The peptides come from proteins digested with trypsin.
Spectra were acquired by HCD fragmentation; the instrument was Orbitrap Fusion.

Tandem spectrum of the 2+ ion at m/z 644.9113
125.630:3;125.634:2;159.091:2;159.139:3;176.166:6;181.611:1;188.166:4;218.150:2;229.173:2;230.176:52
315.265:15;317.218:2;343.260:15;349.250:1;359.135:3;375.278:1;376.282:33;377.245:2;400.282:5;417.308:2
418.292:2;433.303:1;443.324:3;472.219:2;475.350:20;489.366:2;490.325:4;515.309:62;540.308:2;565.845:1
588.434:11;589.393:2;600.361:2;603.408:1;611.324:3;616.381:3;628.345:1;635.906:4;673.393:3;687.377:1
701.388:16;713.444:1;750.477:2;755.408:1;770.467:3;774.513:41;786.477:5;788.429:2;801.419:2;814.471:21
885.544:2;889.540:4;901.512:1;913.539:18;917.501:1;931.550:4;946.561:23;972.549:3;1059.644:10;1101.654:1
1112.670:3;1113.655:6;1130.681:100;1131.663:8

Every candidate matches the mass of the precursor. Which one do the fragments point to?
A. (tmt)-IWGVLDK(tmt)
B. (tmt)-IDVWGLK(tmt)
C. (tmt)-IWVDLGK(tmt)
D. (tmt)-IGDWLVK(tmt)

Choose D, (tmt)-IGDWLVK(tmt).

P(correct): 99%
Fragment annotation: 159.091 (imm(W)), 315.265 (a1), 343.260 (b1), 376.282 (y1), 400.282 (b2), 475.350 (y2), 515.309 (b3), 588.434 (y3), 635.906 (precursor-H2O²⁺), 673.393 (a4), 701.388 (b4), 774.513 (y4), 786.477 (a5), 814.471 (b5), 885.544 (a6), 889.540 (y5), 913.539 (b6), 946.561 (y6)